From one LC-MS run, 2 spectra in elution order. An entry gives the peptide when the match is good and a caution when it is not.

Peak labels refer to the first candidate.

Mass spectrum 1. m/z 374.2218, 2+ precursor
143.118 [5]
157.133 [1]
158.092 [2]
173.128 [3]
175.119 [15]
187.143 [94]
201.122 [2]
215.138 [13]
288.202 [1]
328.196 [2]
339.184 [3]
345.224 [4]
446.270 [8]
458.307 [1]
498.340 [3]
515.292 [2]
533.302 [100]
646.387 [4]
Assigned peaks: 158.09 [y1-17]; 173.13 [internal-LS-28]; 175.12 [y1]; 187.14 [a2]; 201.12 [internal-LS]; 215.14 [b2]; 288.20 [y2]; 328.20 [y3-17]; 345.22 [y3]; 446.27 [y4]; 515.29 [y5-18]; 533.30 [y5]; 646.39 [y6]
Likeliest peptide: TLSTGLR (prob. 98%)
Calculated monoisotopic mass: 746.4287 Da

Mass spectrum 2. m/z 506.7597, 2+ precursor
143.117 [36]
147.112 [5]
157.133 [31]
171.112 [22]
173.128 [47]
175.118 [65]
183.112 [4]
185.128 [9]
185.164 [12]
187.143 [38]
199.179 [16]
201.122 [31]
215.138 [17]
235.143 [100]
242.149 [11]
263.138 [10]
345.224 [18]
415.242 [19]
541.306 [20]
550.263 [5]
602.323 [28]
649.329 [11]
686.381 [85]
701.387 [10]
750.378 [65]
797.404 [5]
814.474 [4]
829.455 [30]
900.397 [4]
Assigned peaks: no assignments
Likeliest peptide: no confident match

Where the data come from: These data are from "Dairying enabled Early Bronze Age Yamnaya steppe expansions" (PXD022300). Ancient dental calculus from individuals of the western Eurasian steppe, from the Eneolithic to the Late Bronze Age, was analysed by shotgun palaeoproteomics. The aim was to detect dietary milk proteins and their animal source, and to test whether dairying began at the start of the Early Bronze Age. Each run is one individual's calculus extract. Cleavage enzyme: trypsin. For these measurements the instrument was Q Exactive HF.